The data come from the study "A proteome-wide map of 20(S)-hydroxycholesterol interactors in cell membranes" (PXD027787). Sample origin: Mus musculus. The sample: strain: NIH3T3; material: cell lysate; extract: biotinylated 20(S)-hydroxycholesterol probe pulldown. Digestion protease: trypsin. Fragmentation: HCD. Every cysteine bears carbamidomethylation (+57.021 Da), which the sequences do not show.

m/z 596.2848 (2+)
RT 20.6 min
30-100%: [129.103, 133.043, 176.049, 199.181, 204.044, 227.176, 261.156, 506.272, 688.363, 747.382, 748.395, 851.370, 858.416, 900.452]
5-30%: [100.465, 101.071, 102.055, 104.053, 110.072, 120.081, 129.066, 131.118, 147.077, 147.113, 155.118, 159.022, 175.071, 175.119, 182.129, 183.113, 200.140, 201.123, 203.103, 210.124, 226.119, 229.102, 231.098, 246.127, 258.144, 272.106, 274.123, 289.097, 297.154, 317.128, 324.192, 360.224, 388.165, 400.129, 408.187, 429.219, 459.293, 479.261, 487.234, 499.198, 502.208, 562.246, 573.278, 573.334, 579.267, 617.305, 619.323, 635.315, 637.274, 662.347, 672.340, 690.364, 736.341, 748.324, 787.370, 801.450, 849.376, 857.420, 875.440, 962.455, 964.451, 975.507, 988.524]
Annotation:
| m/z | ion |
|---|---|
| 101.071 | immonium Q |
| 129.103 | y1-H2O |
| 133.043 | immonium C(cam) |
| 147.113 | y1 |
| 176.049 | a1 |
| 204.044 | b1 |
| 261.156 | y2 |
| 289.097 | GAC internal |
| 317.128 | b2 |
| 360.224 | y3 |
| 388.165 | GACV internal |
| 459.293 | y4 |
| 502.208 | b4 |
| 619.323 | y5 |
| 690.364 | y6 |
| 747.382 | y7 |
| 858.416 | y8-NH3 |
| 875.440 | y8 |
| 988.524 | y9 |
Plausible peptides:
1. (carb)-CLQGACVVNK, 0.90
PTMs: carbamylation on the N-terminus
Formula: C47H82N16O16S2
Monoisotopic mass: 1190.5536 Da
Precursor error: +1.2 ppm
Bonds covered: 9 of 9
From protein: Prolow-density lipoprotein receptor-related protein 1 (Lrp1, Q91ZX7)
Organism: Mus musculus
Precursor neutral mass: 1190.555 Da